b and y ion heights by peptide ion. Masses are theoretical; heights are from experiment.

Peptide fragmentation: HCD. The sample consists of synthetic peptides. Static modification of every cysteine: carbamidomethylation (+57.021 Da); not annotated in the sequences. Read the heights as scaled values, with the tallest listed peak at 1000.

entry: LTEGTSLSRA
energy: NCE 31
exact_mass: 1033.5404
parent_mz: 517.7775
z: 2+
masses: [820.416,691.373,921.464,533.304,215.139,333.188,634.352,446.272]
heights: [1000,750,350,310,220,200,180,90]
assignment: ["y8","y7","y9","y5","b2","y3","y6","y4"]

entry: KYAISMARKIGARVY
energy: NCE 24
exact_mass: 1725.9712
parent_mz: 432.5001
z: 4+
masses: [533.633,626.353,479.278,517.317,417.905,582.837,682.895,182.081,565.309,455.599,363.203,476.287,718.414,339.700,525.300,388.230,388.894,563.319,481.798,508.288,282.163,292.166,345.214,678.393,283.158,437.251,461.252,482.950]
heights: [1000,736,542,417,361,306,306,222,194,181,153,139,139,97,97,83,83,69,42,42,28,28,28,28,14,14,14,14]
assignment: ["y14 3+","y11 2+","y13 3+","y9 2+","y11 3+","y10 2+","y12 2+","y1","y5","y12 3+","b3","b4","y13 2+","y6 2+","b9 2+","b10 3+","y10 3+","b5","y8 2+","y4","b5 2+","b2","y9 3+","y6","y5 2+","y3","b8 2+","b13 3+"]

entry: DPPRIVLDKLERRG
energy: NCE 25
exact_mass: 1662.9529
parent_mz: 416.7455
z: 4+
masses: [484.632,388.242,493.791,379.735,516.983,213.087,437.249,452.281,543.325,194.624]
heights: [1000,290,90,80,80,30,30,20,20,10]
assignment: ["y12 3+","y3","y8 2+","y6 2+","y13 3+","b2","y7 2+","y11 3+","y9 2+","y3 2+"]

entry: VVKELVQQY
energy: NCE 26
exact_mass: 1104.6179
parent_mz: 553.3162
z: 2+
masses: [907.488,668.434,182.081,796.493,310.140,569.366,199.144,438.198,924.551,398.750,462.779,456.282,537.267,1006.557,327.239,334.721]
heights: [1000,800,670,640,560,490,440,300,280,220,200,150,140,120,60,30]
assignment: ["y7","b6","y1","b7","y2","b5","b2","y3","b8","b7 2+","b8 2+","b4","y4","y8","b3","b6 2+"]

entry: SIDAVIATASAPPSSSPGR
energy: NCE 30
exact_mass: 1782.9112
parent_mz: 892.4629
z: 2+
masses: [784.395,942.464,1185.586,1114.549,855.432,1298.670,387.187,1013.501,486.256,316.150,329.193,599.340,670.377,201.123,175.119,416.225,687.342,771.425,1281.668,842.462]
heights: [1000,380,290,250,190,190,180,180,170,90,60,50,50,40,30,30,30,30,20,10]
assignment: ["y8","y10","y13","y12","y9","y14","b4","y11","b5","b3","y3","b6","b7","b2","y1","y4","y7","b8","b14","b9"]